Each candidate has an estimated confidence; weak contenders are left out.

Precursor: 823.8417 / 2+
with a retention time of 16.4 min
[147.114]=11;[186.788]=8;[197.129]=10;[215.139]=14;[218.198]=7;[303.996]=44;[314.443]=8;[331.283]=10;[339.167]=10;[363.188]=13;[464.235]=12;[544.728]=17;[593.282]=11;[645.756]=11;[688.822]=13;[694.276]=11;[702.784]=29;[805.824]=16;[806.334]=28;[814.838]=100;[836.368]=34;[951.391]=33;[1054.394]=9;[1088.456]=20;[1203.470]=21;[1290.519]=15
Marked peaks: y(1) (147.114), y(3) (363.188), y(4) (464.235), y(5) (593.282), y(8) (836.368), y(9) (951.391), y(10) (1088.456), y(10)²⁺ (544.728), y(11) (1203.470), y(12) (1290.519), y(12)²⁺ (645.756), y(13)²⁺ (702.784), b(10) (1054.394), y(13)-NH3²⁺ (694.276), b(3)-H2O (339.167), a(2) (215.139), p-H2O²⁺ (814.838)
Best match: ELNSN[+0.9840]HDGADETSEK (99%)
Modified residues: deamidation on N5
Formula: C64H99N19O32
Error: -0.9 ppm
Bond coverage: 10 of 14
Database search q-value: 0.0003
Source protein: SET nuclear proto-onco (SET, A0AAA9SKE5)
Location: 12-26
Precursor neutral mass: 1645.669 Da
Order not fixed by the main ion series: E1-L2, G8-D10, S13-E14

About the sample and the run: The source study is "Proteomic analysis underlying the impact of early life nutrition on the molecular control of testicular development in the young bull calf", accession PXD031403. The sample was sourced from Bos taurus. Sample details: material: testes parenchyma. Proteins were digested with trypsin. Which instrument and fragmentation? Q Exactive and HCD.